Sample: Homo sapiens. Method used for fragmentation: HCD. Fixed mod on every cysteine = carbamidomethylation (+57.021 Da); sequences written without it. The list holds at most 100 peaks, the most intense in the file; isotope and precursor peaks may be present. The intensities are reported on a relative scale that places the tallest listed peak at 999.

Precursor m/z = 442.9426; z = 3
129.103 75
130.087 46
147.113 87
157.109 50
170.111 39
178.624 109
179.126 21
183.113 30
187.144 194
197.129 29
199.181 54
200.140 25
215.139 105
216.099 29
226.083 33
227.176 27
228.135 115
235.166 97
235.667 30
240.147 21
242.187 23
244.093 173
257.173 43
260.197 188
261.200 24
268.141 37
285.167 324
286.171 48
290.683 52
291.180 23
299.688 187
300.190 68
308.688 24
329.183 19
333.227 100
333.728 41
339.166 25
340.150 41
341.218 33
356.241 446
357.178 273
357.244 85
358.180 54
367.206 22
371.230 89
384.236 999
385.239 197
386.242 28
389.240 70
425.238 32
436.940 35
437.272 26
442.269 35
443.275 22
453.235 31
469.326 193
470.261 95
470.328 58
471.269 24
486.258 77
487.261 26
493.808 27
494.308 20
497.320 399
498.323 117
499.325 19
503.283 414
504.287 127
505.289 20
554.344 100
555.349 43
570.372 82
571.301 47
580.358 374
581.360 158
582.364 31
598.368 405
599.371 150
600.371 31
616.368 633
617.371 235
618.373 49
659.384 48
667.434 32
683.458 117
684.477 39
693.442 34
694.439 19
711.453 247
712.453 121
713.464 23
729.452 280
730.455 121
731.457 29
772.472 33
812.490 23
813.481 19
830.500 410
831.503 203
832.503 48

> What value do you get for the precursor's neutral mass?
1325.806 Da, the result of (m/z minus 1.00728) times 3.

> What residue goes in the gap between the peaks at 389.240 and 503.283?
Difference 114.043, in line with asparagine (N) (residue mass 114.043).

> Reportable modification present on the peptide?
None to report.

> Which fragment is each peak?
147.113,y1 +K
260.197,y2 +L
389.240,y3 +E
503.283,y4 +N
616.368,y5 +L
308.688,y5^2+
729.452,y6 +L
830.500,y7 +T
285.167,b2 +RQ
384.236,b3 +V
497.320,b4 +I
598.368,b5 +T
299.688,b5^2+
711.453,b6 +L
129.103,y1-18
130.087,y1-17
242.187,y2-18
371.230,y3-18
486.258,y4-17
812.490,y7-18
813.481,y7-17
268.141,b2-17
367.206,b3-17
580.358,b5-18
290.683,b5-18^2+
693.442,b6-18
257.173,a2
356.241,a3
469.326,a4
570.372,a5
683.458,a6
436.940,parent-18^3+
187.144,IT-28 internal
197.129,IT-18 internal
199.181,LL-28 internal
200.140,QV-28 internal
215.139,IT internal
216.099,NE-28 internal
226.083,NE-18 internal
227.176,LL internal
228.135,QV internal
244.093,NE internal
339.166,LNE-18 internal
341.218,QVI internal
357.178,LNE internal
442.269,QVIT internal
470.261,LLNE internal
261.200,y2 iso1
286.171,b2 iso1
300.190,b5^2+ iso1
357.244,a3 iso1
358.180,LNE internal iso1
385.239,b3 iso1
386.242,b3 iso2
437.272,parent-18^3+ iso1
443.275,QVIT internal iso1
470.328,a4 iso1
471.269,LLNE internal iso1
487.261,y4-17 iso1
498.323,b4 iso1
499.325,b4 iso2
504.287,y4 iso1
505.289,y4 iso2
581.360,b5-18 iso1
582.364,b5-18 iso2
599.371,b5 iso1
600.371,b5 iso2
617.371,y5 iso1
618.373,y5 iso2
694.439,b6-18 iso1
712.453,b6 iso1
730.455,y6 iso1
731.457,y6 iso2
831.503,y7 iso1
832.503,y7 iso2

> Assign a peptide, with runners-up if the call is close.
1. RQVITLLNELK (prob. 99%)